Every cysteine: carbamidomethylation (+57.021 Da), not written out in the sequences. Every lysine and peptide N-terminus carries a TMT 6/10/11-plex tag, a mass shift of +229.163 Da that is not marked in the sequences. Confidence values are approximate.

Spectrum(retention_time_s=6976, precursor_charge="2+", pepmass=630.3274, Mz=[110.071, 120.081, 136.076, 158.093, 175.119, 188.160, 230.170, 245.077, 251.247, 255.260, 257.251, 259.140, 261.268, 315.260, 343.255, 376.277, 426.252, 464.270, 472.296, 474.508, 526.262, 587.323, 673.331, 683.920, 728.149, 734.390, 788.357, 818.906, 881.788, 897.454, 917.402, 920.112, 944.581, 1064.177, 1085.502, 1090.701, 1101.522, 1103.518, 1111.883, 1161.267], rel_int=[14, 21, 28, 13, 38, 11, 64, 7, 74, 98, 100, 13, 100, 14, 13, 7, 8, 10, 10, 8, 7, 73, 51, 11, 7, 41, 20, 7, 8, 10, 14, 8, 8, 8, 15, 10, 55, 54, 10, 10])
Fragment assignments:
175.119 → y1 +R
526.262 → y4 +YST
673.331 → y5 +F
788.357 → y6 +D
917.402 → y7 +E
343.255 → b1 +I
472.296 → b2 +E
587.323 → b3 +D
734.390 → b4 +F
897.454 → b5 +Y
158.093 → y1-NH3
259.140 → y2-NH3
315.260 → a1
120.081 → imm F
136.076 → imm Y
230.170 → tag ion
Call: IEDFYSTR 99%
Modifications: only the fixed ones
Theoretical neutral mass: 1258.6397 Da
Mass error: +0.5 ppm
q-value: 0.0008
Precursor neutral mass: 1258.640 Da

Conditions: The sample comes from Mytilus galloprovincialis. Sample details: run type: fraction series; material: gills; mixed conditions: control, solvent control (acetone) and TDCPP 10 µg/L at 7 and 28 days; extract: high pH reversed-phase peptide fraction; fraction: fraction 3. The peptides come from proteins digested with trypsin. Mass spectrometer used: LTQ Orbitrap Elite.